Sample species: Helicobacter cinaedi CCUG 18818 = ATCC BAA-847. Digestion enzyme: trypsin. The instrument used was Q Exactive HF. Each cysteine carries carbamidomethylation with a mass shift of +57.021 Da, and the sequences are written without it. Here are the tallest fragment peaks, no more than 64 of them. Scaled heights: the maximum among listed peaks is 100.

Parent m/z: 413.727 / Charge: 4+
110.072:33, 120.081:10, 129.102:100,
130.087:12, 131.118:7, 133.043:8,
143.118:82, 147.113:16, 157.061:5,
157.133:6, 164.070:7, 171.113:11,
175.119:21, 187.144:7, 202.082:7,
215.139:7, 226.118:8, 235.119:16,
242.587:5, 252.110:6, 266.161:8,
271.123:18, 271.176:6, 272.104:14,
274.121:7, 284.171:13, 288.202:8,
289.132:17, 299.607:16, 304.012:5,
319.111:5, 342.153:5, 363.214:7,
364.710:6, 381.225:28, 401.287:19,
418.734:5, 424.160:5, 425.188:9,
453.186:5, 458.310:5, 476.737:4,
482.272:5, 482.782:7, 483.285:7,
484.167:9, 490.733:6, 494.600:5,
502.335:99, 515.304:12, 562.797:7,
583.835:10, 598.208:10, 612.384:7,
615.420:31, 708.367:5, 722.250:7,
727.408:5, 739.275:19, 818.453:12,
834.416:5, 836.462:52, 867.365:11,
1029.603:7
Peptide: GLSNNHGGGDKITLIR 99%
Formula: C69H118N24O23 | Backbone bonds with an ion: 8 of 15 | From protein: Uncharacterized protein (HCBAA847_1956, A0AAI8MP45) | Protein positions: 113-128 | Protein's organism: Helicobacter cinaedi | Neutral mass: 1650.879 Da | Stretches of unproven order: G1-L2, S3-N5, G7-K11
Fragment annotation: 110.07 = imm H; 143.12 = a2; 171.11 = b2; 175.12 = y1; 252.11 = int(HGG); 271.18 = y2-NH3; 288.20 = y2; 401.29 = y3; 453.19 = int(SNNH); 494.60 = y14³⁺; 502.34 = y4; 515.30 = y10²⁺; 583.84 = y11²⁺; 615.42 = y5; 1029.60 = y10